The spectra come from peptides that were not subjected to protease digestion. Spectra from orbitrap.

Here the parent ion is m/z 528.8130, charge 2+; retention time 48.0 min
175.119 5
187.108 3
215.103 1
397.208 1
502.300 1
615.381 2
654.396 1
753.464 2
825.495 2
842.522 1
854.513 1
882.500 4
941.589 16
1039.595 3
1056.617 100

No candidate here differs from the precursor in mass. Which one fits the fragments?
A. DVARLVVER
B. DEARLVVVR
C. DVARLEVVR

Answer: A (DVARLVVER). A count of matched b and y ions gives 9 for A, 3 for B and 7 for C.

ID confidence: very high
Peak labels: y1 at 175.119 | a2 at 187.108 | b2 at 215.103 | y4 at 502.300 | y5 at 615.381 | b6 at 654.396 | b7 at 753.464 | y7-NH3 at 825.495 | y7 at 842.522 | a8 at 854.513 | b8 at 882.500 | y8 at 941.589 | p at 1056.617